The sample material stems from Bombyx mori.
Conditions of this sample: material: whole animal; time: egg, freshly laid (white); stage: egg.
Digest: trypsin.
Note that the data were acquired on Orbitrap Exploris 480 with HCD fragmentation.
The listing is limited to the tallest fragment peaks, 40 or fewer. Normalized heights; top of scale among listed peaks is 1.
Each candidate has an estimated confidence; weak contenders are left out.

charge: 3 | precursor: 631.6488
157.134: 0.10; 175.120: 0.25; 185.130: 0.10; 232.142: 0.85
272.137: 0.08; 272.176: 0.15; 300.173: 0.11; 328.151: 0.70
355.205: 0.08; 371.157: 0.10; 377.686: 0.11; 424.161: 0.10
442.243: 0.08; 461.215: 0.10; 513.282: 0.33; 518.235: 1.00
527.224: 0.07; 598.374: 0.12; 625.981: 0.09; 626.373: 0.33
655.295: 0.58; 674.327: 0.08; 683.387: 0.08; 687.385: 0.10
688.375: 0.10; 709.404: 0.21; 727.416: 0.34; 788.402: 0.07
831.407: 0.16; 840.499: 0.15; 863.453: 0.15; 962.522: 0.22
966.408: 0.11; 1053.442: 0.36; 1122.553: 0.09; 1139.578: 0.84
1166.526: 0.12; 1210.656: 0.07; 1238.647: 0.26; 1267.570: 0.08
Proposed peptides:
1) RDGLALTLSN[Ammonia-loss]DVHGNDGR (prob. 70%)
2) other (prob. 30%)
Annotated peaks:
m/z 157.13: internal-LA-CO
m/z 175.12: y1
m/z 185.13: internal-LA
m/z 232.14: y2
m/z 272.14: b2
m/z 328.15: y6^2
m/z 355.21: b7-H2O^2
m/z 377.69: y7^2
m/z 424.16: internal-HGND
m/z 442.24: b4
m/z 461.22: y4
m/z 513.28: b5
m/z 518.24: y5
m/z 527.22: y10^2
m/z 598.37: a6
m/z 626.37: b6
m/z 655.30: y6
m/z 709.40: b7-H2O
m/z 727.42: b7
m/z 831.41: b16^2
m/z 840.50: b8
m/z 966.41: y9
m/z 1053.44: y10
m/z 1122.55: b11-NH3
m/z 1139.58: b11
m/z 1166.53: y11
m/z 1210.66: a12
m/z 1238.65: b12
m/z 1267.57: y12